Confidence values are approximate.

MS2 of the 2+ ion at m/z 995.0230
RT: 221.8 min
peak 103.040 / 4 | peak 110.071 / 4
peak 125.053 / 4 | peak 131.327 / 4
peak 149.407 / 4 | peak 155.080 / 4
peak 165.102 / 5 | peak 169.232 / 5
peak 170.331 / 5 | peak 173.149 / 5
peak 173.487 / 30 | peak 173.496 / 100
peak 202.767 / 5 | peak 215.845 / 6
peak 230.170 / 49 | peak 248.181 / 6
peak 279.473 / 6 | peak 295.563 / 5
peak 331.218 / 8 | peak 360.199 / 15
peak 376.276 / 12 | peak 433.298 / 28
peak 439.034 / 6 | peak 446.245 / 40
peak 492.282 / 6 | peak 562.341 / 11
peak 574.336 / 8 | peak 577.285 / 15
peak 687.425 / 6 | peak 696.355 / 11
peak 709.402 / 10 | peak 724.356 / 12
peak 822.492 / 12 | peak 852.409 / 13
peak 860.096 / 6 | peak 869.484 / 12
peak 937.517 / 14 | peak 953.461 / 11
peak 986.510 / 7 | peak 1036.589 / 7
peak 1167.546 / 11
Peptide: [+229.1629]-TDMFQTVDLFEGK[+229.1629]
Certainty: 0.99
Modified residues: a TMT 6/10/11-plex tag on the N-terminus and a TMT 6/10/11-plex tag on K13
Molecular formula: C84[13C]8H143N17[15N]2O27S
Share of listed intensity explained: 51%
Bonds covered: 12 of 12
Neutral mass: 1988.031 Da
Order taken from the database: none
Peaks accounted for:
peak 103.040 / 4 unknown | peak 110.071 / 4 unknown
peak 125.053 / 4 unknown | peak 131.327 / 4 unknown
peak 149.407 / 4 unknown | peak 155.080 / 4 unknown
peak 165.102 / 5 unknown | peak 169.232 / 5 unknown
peak 170.331 / 5 unknown | peak 173.149 / 5 unknown
peak 173.487 / 30 unknown | peak 173.496 / 100 unknown
peak 202.767 / 5 unknown | peak 215.845 / 6 unknown
peak 230.170 / 49 cleaved tag | peak 248.181 / 6 unknown
peak 279.473 / 6 unknown | peak 295.563 / 5 unknown
peak 331.218 / 8 b1 | peak 360.199 / 15 unknown
peak 376.276 / 12 y1 | peak 433.298 / 28 y2
peak 439.034 / 6 unknown | peak 446.245 / 40 b2
peak 492.282 / 6 unknown | peak 562.341 / 11 y3
peak 574.336 / 8 unknown | peak 577.285 / 15 b3
peak 687.425 / 6 unknown | peak 696.355 / 11 a4
peak 709.402 / 10 y4 | peak 724.356 / 12 b4
peak 822.492 / 12 y5 | peak 852.409 / 13 b5
peak 860.096 / 6 unknown | peak 869.484 / 12 unknown
peak 937.517 / 14 y6 | peak 953.461 / 11 b6
peak 986.510 / 7 p-NH3^2 | peak 1036.589 / 7 y7
peak 1167.546 / 11 b8
Probably co-isolated: [+229.1629]-GSVTLMWDAPLLDGGAR/2 at m/z 994.52, with 360.199 is y4, 574.336 is b4, 687.425 is b5, 869.484 is y9

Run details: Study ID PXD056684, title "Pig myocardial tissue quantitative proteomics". This sample is of Sus scrofa domesticus origin. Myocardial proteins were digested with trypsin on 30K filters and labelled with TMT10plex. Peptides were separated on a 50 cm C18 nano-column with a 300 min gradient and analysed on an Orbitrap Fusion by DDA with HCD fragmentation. The sample: strain: Large White; material: myocardial tissue. Proteolysis was carried out with trypsin. Acquisition: HCD on Orbitrap Fusion.